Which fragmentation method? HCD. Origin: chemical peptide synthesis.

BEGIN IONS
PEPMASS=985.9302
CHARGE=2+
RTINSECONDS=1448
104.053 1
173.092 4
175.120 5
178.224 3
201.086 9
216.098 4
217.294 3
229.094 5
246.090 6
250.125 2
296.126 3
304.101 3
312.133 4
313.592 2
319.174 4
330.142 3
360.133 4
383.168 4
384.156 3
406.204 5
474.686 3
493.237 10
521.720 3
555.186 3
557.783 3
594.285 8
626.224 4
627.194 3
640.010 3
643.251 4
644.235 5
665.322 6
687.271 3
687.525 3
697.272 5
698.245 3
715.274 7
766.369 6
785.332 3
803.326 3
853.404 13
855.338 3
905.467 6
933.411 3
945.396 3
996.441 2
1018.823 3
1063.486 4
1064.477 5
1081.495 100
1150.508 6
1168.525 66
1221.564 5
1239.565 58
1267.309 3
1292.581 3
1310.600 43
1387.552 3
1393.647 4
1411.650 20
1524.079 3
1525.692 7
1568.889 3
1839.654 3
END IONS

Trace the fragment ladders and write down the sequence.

Taking the precursor at m/z 985.9302 with its charge of 2+, we get a neutral mass of 1969.846 Da.

For the y series, read from the C-terminus and start from water plus a proton (19.018):
y1 175.120: +156.102 = R
y3 319.174: +144.054 = possibly G + S (order not shown)
y4 406.204: +87.030 = S
y5 493.237: +87.033 = S
y6 594.285: +101.048 = T
y7 665.322: +71.037 = A
y8 766.369: +101.047 = T
y9 853.404: +87.035 = S
y11 1081.495: +228.091 = possibly M + P, or N + N (order not shown)
y12 1168.525: +87.030 = S
y13 1239.565: +71.040 = A
y14 1310.600: +71.035 = A
y15 1411.650: +101.050 = T
y16 1525.692: +114.042 = N
Step from the final y ion to the whole peptide (MH+): 445.16 = residues left unassigned

Sequence with mass gaps: [445.16]NTAAS[228.091]STATSS[144.054]R.

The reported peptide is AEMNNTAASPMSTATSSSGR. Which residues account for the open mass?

The gap of 445.16 is AEMN, calculated 445.163.
The gap of 228.091 is PM, calculated 228.093.
The gap of 144.054 is SG, calculated 144.053.
The whole peptide comes to 1969.847 Da, against 1969.846 measured.

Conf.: 99%
Assigned peaks:
104.05: imm. M
173.09: a(2)
175.12: y(1)
201.09: b(2)
216.10: int. NT
229.09: int. NN
246.09: int. MN
312.13: int. NNT-H2O
319.17: y(3)
330.14: int. NNT
360.13: int. MNN
406.20: y(4)
493.24: y(5)
594.29: y(6)
643.25: b(6)-H2O
644.24: b(6)-NH3
665.32: y(7)
715.27: b(7)-NH3
766.37: y(8)
785.33: b(8)-H2O
853.40: y(9)
1063.49: y(11)-H2O
1064.48: y(11)-NH3
1081.50: y(11)
1150.51: y(12)-H2O
1168.53: y(12)
1221.56: y(13)-H2O
1239.57: y(13)
1292.58: y(14)-H2O
1310.60: y(14)
1393.65: y(15)-H2O
1411.65: y(15)
1525.69: y(16)